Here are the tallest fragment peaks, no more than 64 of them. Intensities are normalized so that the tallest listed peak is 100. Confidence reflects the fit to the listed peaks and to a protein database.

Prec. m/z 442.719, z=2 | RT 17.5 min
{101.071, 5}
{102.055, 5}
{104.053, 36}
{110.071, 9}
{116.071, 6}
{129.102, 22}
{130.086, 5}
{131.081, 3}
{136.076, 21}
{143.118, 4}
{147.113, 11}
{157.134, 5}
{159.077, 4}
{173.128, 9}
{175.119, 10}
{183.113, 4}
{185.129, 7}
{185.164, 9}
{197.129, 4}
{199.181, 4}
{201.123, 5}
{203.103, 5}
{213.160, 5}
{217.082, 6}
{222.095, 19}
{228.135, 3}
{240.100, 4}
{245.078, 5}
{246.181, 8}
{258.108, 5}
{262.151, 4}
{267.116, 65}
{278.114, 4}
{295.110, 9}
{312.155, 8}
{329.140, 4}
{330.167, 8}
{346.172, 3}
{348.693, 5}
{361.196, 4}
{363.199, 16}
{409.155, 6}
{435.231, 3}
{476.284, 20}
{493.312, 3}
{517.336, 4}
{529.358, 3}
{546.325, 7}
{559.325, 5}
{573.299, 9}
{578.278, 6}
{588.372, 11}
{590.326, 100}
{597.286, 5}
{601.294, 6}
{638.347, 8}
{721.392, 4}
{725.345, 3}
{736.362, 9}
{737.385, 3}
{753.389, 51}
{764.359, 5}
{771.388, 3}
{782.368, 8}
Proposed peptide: MYNLTSR (99%)
PTMs: none
Molecular formula: C37H61N11O12S
Calculated monoisotopic mass: 883.4222 Da
Matched intensity: 56%
Observed mass: 883.423 Da
Peak identities: y5 = 590.326 | a2 = 267.116 | y6 = 753.389 | immonium M = 104.053 | immonium Y = 136.076 | y4 = 476.284 | y3 = 363.199 | y1 = 175.119 | y6-NH3 = 736.362 | y5-NH3 = 573.299 | b2 = 295.110 | b3 = 409.155 | internal-YN = 278.114 | y2 = 262.151 | internal-NL = 228.135 | y3-NH3 = 346.172

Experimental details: Taxonomy: Akkermansia muciniphila ATCC BAA-835. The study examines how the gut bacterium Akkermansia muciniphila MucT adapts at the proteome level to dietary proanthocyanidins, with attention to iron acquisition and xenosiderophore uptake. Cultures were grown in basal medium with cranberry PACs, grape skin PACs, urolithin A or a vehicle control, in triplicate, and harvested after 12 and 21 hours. Conditions of this sample: strain: MucT (ATCC BAA-835); material: cells; medium: basal medium; treatment: vehicle control; time: 12 h. Proteins were cut into peptides with trypsin. Fragmentation: HCD; instrument: Orbitrap Exploris 480.